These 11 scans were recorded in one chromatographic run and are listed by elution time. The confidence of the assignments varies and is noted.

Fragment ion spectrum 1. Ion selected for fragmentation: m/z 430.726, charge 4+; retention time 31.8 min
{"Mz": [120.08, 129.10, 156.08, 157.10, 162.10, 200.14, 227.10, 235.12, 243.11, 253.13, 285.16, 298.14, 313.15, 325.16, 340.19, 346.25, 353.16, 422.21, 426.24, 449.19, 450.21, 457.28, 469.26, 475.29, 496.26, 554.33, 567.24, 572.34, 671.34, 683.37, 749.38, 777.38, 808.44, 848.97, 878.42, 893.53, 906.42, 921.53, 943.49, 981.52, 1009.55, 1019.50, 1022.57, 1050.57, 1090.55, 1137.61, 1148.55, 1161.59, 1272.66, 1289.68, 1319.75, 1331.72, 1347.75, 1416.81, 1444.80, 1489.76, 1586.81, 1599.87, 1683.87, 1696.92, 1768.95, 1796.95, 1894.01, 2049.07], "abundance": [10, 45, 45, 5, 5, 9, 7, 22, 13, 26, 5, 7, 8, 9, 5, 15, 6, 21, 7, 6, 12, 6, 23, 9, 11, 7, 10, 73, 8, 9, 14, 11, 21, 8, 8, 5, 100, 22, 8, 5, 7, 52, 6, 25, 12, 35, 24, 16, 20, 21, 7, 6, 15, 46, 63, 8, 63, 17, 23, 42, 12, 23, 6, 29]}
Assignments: b2++ at 129.10; y11-H2O at 1148.55; imm. F at 120.08; b5 at 554.33; b4 at 457.28
Best match: KKEAPFVLEASEIGSD
Estimated probability: 75%
Observed mass: 1718.875 Da
Another precursor seems to contribute: PSGAHPSVRQTPSRQPPLPH/5 at m/z 430.03, with y1 at 156.08; y2 at 253.13; b4 at 313.15; b5 at 450.21; b15 at 1586.81; y14 at 1599.87; b16 at 1683.87; y15 at 1696.92; b18 at 1894.01; y19 at 2049.07

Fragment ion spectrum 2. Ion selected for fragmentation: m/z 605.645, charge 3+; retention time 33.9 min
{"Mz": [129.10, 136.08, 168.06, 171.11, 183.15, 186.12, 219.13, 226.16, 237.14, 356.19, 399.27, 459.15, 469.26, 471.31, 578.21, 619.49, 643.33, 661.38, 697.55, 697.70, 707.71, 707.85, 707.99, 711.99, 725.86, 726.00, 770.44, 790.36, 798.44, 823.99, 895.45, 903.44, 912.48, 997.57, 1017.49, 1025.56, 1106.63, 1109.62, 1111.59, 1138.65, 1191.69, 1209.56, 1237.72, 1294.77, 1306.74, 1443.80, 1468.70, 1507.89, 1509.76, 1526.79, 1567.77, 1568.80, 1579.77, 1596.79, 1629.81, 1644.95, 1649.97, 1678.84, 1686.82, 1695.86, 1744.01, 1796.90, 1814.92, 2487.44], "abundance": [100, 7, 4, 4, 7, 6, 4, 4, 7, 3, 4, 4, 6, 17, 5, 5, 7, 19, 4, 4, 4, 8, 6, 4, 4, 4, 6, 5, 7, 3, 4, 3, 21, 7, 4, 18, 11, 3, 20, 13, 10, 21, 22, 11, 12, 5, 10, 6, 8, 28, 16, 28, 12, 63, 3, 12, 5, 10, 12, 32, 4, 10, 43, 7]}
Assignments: no ion series assigned
Best match: unidentified
Observed mass: 1813.913 Da

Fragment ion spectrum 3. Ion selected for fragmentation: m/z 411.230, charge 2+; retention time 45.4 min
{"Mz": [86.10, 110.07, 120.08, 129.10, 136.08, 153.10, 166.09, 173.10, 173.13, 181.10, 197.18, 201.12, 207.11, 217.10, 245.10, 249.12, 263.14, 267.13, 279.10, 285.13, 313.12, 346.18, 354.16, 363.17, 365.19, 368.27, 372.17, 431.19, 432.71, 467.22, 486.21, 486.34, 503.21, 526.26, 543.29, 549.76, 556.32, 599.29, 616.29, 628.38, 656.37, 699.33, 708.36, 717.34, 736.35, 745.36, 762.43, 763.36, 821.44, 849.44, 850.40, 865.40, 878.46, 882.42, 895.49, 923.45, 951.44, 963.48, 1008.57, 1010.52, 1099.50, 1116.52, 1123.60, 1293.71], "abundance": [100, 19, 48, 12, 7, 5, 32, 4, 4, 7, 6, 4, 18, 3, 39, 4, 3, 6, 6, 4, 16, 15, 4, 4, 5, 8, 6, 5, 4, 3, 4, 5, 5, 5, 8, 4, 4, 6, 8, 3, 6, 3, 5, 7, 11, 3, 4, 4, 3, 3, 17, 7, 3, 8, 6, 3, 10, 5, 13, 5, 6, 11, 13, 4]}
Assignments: no ion series assigned
Best match: unknown
Observed mass: 820.445 Da
Part of the spectrum fits: ISFHNIHNTF/3 at m/z 410.54, with y1 at 166.09; b2 at 201.12; y2 at 267.13; b5 at 599.29; y6 at 745.36; b7 at 849.44; y7 at 882.42; b8 at 963.48; y9 at 1116.52

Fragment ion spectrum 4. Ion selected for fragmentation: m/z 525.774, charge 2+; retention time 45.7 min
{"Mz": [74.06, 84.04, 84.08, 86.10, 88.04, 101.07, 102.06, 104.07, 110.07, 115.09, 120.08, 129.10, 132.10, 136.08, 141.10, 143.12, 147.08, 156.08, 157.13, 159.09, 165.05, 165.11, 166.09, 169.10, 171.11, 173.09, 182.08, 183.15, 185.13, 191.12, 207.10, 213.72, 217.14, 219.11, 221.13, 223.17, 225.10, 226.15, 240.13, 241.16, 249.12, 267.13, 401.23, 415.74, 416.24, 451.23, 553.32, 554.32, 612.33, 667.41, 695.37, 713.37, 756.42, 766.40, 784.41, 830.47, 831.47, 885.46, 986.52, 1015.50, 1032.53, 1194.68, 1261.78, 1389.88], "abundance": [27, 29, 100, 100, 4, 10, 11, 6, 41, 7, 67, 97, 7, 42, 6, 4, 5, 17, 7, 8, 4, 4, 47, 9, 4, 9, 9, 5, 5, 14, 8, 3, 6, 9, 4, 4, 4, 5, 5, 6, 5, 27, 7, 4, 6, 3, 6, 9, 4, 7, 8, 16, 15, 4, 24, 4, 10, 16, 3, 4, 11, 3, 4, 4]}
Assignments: imm. L/I at 86.10; imm. F at 120.08; y1 at 166.09; y2 at 267.13; imm. T at 74.06; b7 at 784.41; b8 at 885.46; b6 at 713.37; a7 at 756.42; b6-H2O at 695.37; b3 at 401.23; a2 at 217.14; y2-H2O at 249.12; b5 at 612.33; b7-H2O at 766.40
Best match: MLRPNTATF
Estimated probability: 90%
Modifications: none | Elemental formula: C46H75N13O13S | Explained intensity: 39% | Backbone bonds with an ion: 5 of 8 | From protein: Glycoprotein endo-alpha-1,2-mannosidase (MANEA, Q5SRI9) | Taxon: Homo sapiens | Observed mass: 1049.533 Da | Order not shown by the fragments: M1-R3, P4-N5

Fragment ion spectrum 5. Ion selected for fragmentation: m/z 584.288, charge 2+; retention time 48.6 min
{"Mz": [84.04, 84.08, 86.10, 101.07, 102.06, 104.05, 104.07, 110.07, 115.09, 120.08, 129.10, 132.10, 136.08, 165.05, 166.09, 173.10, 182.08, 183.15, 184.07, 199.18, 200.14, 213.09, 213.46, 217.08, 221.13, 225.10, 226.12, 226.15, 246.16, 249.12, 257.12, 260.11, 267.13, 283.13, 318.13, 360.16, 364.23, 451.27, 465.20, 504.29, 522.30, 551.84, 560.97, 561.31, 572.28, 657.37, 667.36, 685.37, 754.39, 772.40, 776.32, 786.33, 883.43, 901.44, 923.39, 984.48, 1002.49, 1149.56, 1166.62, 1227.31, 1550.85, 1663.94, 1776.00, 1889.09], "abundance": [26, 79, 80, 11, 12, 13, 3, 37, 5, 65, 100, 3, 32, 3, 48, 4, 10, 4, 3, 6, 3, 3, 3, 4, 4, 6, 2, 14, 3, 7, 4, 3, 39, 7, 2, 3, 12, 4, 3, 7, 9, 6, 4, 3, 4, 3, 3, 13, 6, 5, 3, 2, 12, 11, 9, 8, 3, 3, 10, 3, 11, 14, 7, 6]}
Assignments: imm. L/I at 86.10; imm. F at 120.08; y1 at 166.09; y2 at 267.13; imm. H at 110.07; imm. Y at 136.08; imm. E-H2O at 84.04; b6 at 685.37; b8-H2O at 883.43; imm. E at 102.06; b3 at 364.23; b8 at 901.44; y8-H2O at 923.39; b5 at 522.30; b9-H2O at 984.48; b5-H2O at 504.29; y2-H2O at 249.12; a2 at 199.18; b7-H2O at 754.39; internal HS at 225.10; b7 at 772.40; internal SE at 217.08; b4 at 451.27; a6 at 657.37; b9 at 1002.49; b6-H2O at 667.36; y4-H2O at 465.20; internal SET at 318.13; y7-H2O at 786.33
Best match: ILHSAYSETF
Estimated probability: 99%
Modifications: none | Elemental formula: C54H78N12O17 | Explained intensity: 57% | Backbone bonds with an ion: 7 of 9 | From protein: Nucleolar protein 11 (NOL11, Q9H8H0) | Taxon: Homo sapiens | Observed mass: 1166.561 Da | Order not shown by the fragments: I1-H3

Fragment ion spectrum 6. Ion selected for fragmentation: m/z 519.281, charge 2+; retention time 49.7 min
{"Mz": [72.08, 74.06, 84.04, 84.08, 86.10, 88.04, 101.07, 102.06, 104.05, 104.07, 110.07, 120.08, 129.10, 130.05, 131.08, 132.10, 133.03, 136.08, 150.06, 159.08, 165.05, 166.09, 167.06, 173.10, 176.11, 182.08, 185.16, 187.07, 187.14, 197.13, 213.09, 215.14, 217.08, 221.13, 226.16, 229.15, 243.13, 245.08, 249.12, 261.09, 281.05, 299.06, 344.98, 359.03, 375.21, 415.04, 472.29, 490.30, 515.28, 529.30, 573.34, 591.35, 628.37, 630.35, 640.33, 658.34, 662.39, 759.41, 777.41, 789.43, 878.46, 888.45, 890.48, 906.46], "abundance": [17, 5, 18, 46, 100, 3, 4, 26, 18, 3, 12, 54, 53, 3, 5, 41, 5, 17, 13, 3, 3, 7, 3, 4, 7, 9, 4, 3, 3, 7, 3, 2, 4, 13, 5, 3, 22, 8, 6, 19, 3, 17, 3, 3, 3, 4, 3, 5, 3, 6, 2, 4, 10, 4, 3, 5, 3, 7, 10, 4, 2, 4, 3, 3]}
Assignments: imm. L/I at 86.10; imm. F at 120.08; imm. K-NH3 at 84.08; y1 at 132.10; imm. E at 102.06; y2-H2O at 243.13; imm. E-H2O at 84.04; a2 at 221.13; b7 at 777.41; internal DE at 245.08; b7-H2O at 759.41; internal LT-H2O at 197.13; b2 at 249.12; imm. T at 74.06; b4 at 490.30; b8-H2O at 888.45; y7 at 789.43; b5 at 591.35; internal DE-CO at 217.08; b8 at 906.46; b6 at 662.39; internal AD at 187.07; internal LT-CO at 187.14; b4-H2O at 472.29; internal AD-CO at 159.08; imm. D at 88.04; y8 at 890.48; b5-H2O at 573.34; internal LT at 215.14; a8 at 878.46
Best match: FTKLTADEL
Estimated probability: 99%
Modifications: none | Elemental formula: C47H76N10O16 | Explained intensity: 60% | Backbone bonds with an ion: 7 of 8 | From protein: Small ribosomal subunit protein uS5m (MRPS5, P82675) | Taxon: Homo sapiens | Observed mass: 1036.547 Da | Order not shown by the fragments: K3-L4

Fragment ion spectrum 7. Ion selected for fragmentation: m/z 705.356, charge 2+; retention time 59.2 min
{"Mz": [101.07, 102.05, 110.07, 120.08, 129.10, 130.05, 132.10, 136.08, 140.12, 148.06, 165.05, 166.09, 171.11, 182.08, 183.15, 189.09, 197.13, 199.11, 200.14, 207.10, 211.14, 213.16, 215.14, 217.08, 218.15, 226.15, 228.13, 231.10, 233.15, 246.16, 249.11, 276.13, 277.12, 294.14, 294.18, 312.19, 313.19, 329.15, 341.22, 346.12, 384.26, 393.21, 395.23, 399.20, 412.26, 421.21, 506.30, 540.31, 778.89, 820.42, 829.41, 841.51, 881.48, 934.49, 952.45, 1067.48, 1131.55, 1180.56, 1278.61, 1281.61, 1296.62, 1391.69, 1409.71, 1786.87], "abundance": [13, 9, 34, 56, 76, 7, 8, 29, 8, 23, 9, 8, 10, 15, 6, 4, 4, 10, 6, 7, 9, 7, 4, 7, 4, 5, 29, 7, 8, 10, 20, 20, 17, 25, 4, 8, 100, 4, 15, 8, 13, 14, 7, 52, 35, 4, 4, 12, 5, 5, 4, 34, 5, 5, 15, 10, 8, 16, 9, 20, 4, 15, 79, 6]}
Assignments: prec at 1409.71; imm. F at 120.08; y10 at 1281.61; y9 at 1180.56; y7 at 952.45; y8 at 1067.48; imm. E at 102.05; b10 at 1278.61; b9 at 1131.55; y1 at 132.10
Best match: KTLDSWRDEFL
Estimated probability: 90%
Modifications: none | Elemental formula: C64H96N16O20 | Explained intensity: 22% | Backbone bonds with an ion: 6 of 10 | From protein: Ras-related protein Rab-7a (RAB7A, P51149) | Taxon: Homo sapiens | Observed mass: 1408.697 Da | Order not shown by the fragments: S5-E9

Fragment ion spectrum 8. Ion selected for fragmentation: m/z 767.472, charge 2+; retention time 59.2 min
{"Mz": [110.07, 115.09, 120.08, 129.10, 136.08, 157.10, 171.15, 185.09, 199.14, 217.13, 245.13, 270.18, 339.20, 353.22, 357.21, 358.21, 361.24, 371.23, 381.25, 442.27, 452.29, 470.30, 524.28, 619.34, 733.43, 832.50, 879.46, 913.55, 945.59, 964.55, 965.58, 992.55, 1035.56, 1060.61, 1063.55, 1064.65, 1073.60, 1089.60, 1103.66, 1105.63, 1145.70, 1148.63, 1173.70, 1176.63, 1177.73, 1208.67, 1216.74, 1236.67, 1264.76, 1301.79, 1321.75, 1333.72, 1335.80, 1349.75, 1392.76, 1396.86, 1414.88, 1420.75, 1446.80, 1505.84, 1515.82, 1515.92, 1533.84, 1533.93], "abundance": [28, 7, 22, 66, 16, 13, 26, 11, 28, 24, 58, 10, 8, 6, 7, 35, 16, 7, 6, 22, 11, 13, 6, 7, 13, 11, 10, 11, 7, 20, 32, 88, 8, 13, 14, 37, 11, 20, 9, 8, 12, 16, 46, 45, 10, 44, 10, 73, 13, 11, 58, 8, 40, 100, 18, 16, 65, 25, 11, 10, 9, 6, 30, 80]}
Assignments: no ion series assigned
Best match: unknown
Observed mass: 1532.929 Da
Part of the spectrum fits: VVASLVSTRFIKLT/2 at m/z 767.47, with b2 at 199.14; b3 at 270.18; b4 at 357.21; y3 at 361.24; b5 at 470.30; b9 at 913.55; y8 at 965.58; b10 at 1060.61; y9 at 1064.65; b11 at 1173.70; y10 at 1177.73; y11 at 1264.76; b12 at 1301.79; y12 at 1335.80; b13 at 1414.88

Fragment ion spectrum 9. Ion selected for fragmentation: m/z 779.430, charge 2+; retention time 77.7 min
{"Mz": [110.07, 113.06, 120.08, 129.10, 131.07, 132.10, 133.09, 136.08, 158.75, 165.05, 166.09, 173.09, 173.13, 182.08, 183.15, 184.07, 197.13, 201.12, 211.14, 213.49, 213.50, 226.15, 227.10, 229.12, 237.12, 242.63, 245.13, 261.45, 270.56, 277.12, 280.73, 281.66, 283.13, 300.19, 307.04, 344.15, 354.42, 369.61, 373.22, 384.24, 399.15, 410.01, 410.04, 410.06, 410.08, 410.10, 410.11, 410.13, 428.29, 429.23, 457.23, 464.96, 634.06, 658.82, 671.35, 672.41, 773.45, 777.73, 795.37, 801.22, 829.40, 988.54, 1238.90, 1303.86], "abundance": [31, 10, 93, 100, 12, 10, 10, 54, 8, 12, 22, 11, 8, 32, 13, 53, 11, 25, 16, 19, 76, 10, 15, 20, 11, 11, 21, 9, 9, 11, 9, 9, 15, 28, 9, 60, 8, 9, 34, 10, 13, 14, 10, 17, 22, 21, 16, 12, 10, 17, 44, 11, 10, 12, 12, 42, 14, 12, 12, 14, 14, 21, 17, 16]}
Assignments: imm. F at 120.08; b3 at 344.15; b4 at 457.23; y6 at 672.41; internal PFK at 373.22; y3 at 300.19; a2 at 201.12; y9 at 988.54; b2 at 229.12; a4 at 429.23; y7 at 773.45; y4 at 428.29
Best match: DLDLIQSTPFKPLA
Estimated probability: 99%
Modifications: none | Elemental formula: C72H116N16O22 | Explained intensity: 30% | Backbone bonds with an ion: 8 of 13 | From protein: Mitochondrial fission factor (MFF, Q9GZY8) | Taxon: Homo sapiens | Observed mass: 1556.845 Da | Order not shown by the fragments: D1-L2, Q6-S7, P9-F10, P12-A14

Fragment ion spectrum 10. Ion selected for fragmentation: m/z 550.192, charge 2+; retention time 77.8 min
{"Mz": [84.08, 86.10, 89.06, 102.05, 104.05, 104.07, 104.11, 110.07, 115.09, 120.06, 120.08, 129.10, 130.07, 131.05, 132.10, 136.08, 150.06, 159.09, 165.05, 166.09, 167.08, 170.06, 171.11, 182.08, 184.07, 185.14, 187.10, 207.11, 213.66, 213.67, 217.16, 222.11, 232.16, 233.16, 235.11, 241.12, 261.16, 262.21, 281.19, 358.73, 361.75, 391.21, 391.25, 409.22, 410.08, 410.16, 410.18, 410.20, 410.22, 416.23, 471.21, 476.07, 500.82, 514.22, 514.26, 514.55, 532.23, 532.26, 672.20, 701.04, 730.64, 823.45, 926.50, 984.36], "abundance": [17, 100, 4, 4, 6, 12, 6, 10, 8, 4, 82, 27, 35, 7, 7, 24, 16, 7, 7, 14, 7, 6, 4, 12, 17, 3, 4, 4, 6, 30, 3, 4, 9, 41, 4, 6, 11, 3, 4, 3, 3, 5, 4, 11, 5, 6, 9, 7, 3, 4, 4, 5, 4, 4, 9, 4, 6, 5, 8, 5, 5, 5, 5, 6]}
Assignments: no ion series assigned
Best match: unidentified
Observed mass: 1098.369 Da

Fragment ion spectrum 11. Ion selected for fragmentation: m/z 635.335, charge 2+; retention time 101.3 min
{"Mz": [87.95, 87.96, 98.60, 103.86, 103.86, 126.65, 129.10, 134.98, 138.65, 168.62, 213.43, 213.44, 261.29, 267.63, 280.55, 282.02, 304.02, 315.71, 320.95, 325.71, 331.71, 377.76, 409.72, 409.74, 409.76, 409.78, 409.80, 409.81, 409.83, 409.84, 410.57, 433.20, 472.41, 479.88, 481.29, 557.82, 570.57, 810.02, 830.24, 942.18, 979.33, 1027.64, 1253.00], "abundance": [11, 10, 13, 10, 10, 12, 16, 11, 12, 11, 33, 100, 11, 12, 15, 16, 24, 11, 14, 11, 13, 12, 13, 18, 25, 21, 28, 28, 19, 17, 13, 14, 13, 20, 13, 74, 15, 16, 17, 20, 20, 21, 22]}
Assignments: no ion series assigned
Best match: no reliable match
Observed mass: 1268.655 Da

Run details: Species in the dataset: Homo sapiens and Human immunodeficiency virus 1. The sample: strain: CD4.221-C*12:02; material: B lymphoblastoid cells; treatment: HIV-1 NL4-3 PolV472A infection; genotype: virus Pol V472A mutant; time: 3 days post infection; extract: HLA class I peptides (W6/32 immunoprecipitation); fraction: even fraction pool. Enzyme field: none; sample not digested. Data were collected on Q Exactive HF.